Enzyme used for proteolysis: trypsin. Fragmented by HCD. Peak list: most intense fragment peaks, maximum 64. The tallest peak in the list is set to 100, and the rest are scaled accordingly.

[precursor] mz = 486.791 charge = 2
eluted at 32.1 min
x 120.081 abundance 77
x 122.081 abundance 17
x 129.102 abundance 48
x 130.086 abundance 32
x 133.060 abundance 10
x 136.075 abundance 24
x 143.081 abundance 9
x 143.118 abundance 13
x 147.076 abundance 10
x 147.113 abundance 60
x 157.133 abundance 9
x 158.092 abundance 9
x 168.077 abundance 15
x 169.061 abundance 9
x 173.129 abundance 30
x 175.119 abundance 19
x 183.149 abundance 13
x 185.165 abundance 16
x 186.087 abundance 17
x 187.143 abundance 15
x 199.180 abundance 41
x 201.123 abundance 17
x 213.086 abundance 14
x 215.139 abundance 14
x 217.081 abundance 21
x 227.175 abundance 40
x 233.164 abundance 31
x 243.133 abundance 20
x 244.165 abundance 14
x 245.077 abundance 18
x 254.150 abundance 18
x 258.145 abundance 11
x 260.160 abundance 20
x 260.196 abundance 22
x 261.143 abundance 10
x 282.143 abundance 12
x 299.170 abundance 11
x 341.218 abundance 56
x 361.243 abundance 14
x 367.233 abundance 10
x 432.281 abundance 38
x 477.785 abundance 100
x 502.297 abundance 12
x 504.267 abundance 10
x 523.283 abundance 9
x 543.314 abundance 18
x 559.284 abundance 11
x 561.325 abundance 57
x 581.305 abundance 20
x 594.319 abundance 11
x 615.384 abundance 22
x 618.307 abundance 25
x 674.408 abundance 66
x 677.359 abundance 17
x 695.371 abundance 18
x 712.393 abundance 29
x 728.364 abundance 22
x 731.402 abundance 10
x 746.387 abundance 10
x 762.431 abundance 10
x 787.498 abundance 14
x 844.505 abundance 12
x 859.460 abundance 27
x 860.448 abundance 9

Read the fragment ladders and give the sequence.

A neutral mass of 971.567 Da follows from the precursor at m/z 486.791 with charge 2+.

y series, C-terminal end first, starting from the mass of water plus a proton (19.018):
y1 147.113: +128.095 = K
y2 260.196: +113.083 = L/I
y3 361.243: +101.047 = T
y4 432.281: +71.038 = A
y5 561.325: +129.044 = E
y6 674.408: +113.083 = L/I
y7 787.498: +113.090 = L/I
y8 844.505: +57.007 = G
Taking the last y ion from MH+ leaves 128.07 = Q

b series | from N-terminus | start H+ (1.007):
b2 186.087: +185.080 = a gap that could be A + N, or G + Q
b3 299.170: +113.083 = L/I

Peptide matched to the spectrum: QGILEATLK, computed mass 971.565 Da. Telling L from I takes more than these masses.

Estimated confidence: near certain
Explained peaks: 477.785 = precursor-H2O++; 674.408 = y6; 147.113 = y1; 561.325 = y5; 129.102 = y1-H2O; 432.281 = y4; 130.086 = y1-NH3; 260.196 = y2; 695.371 = b7-H2O; 543.314 = y5-H2O; 186.087 = b2; 168.077 = b2-H2O; 787.498 = y7; 361.243 = y3; 844.505 = y8; 282.143 = b3-NH3; 594.319 = b6-H2O; 299.170 = b3; 158.092 = a2; 169.061 = b2-NH3; 523.283 = b5-H2O